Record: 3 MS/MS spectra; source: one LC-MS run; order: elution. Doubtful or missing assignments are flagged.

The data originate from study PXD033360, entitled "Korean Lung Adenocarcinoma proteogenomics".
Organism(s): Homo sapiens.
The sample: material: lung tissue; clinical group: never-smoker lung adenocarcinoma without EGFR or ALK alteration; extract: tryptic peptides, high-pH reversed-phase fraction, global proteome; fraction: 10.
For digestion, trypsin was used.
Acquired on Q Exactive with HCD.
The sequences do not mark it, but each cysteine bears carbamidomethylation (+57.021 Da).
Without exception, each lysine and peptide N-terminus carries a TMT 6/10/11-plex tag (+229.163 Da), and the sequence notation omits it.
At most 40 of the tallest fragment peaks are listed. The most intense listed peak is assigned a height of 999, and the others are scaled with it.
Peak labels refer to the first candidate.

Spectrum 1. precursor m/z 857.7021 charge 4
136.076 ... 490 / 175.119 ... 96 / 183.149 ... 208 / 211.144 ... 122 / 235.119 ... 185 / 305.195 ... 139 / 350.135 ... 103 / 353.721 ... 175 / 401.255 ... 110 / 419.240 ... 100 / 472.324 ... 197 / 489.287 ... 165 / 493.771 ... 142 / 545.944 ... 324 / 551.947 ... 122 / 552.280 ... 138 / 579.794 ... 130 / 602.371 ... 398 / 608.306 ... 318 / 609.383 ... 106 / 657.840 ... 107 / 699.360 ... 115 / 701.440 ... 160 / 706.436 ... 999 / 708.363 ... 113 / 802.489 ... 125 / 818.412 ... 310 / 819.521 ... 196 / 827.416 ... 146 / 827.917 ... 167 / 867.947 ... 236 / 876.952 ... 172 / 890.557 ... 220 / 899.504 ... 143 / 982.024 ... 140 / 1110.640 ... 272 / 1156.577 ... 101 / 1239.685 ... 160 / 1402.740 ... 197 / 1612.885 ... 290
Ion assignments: 175.119 y1+ +R; 472.324 y4+ +AIL; 609.383 y5+ +H; 305.195 y5++; 706.436 y6+ +P; 353.721 y6++; 819.521 y7+ +L; 890.557 y8+ +A; 1110.640 y10+ +GY; 1239.685 y11+ +E; 1402.740 y12+ +Y; 1612.885 y14+ +PI; 489.287 b3+ +TTG; 602.371 b4+ +I; 701.440 b5+ +V; 802.489 y7-NH3+; 183.149 PI-CO internal; 211.144 PI internal; 235.119 PH internal; 350.135 YEG internal; 419.240 ALPH internal; 136.076 imm. Y
Ranked matches:
1. TTGIVMDSGDGVTHIVPIYEGYALPHAILR selected as M+3 (confidence 0.90)
PTMs: only the fixed ones

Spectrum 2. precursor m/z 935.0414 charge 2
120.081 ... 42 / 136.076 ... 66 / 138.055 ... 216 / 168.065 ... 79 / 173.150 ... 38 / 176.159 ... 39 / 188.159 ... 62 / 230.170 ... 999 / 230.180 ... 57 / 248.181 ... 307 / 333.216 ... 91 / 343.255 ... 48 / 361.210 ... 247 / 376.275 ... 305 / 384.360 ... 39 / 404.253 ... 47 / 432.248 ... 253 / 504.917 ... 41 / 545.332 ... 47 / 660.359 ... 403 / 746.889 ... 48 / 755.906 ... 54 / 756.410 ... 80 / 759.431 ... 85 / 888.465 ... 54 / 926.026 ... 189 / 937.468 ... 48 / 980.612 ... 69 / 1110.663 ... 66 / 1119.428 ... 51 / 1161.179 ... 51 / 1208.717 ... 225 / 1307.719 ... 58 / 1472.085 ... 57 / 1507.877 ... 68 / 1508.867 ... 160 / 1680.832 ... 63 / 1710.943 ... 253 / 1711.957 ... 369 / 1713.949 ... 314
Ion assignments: 376.275 y1+ +K; 980.612 y6+; 1208.717 y8+ +VE; 1507.877 y11+ +ALD; 361.210 b1+ +M; 432.248 b2+ +A; 545.332 b3+ +L; 660.359 b4+ +D; 759.431 b5+ +V; 888.465 b6+ +E; 333.216 a1+; 404.253 a2+; 926.026 parent-NH3++; 136.076 imm. Y; 230.170 whole tag
Ranked matches:
1. MALDVEIATYRK selected as M+1 (confidence 0.99)
PTMs: only the fixed ones

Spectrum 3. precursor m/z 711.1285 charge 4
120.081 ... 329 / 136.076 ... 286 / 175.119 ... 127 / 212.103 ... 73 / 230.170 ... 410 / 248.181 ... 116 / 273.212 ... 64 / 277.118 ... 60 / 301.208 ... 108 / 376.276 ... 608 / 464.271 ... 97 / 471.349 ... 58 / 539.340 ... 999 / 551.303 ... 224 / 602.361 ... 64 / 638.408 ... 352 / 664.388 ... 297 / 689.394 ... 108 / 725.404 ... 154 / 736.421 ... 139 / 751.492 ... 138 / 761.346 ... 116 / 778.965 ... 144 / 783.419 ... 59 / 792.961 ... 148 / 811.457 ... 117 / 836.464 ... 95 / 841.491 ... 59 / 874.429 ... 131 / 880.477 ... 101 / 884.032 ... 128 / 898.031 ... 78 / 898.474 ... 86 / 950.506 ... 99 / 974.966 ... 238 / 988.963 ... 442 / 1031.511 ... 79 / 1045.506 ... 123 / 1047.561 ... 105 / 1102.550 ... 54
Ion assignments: 376.276 y1+ +K; 539.340 y2+ +Y; 638.408 y3+ +V; 751.492 y4+ +L; 301.208 b1+ +A; 464.271 b2+ +Y; 551.303 b3+ +S; 664.388 b4+ +L; 811.457 b5+ +F; 988.963 b15++; 1045.506 b16++ +L; 880.477 b6-H2O+; 273.212 a1+; 120.081 imm. F; 136.076 imm. Y; 230.170 whole tag
Ranked matches:
1. AYSLFSYN[+0.9840]TQGRDNELLVYK selected as M+1 (confidence 0.40)
2. AYSLFSYNTQGRDN[+0.9840]ELLVYK selected as M+1 (confidence 0.35)
3. AYSLFSYNTQ[+0.9840]GRDNELLVYK selected as M+1 (confidence 0.10)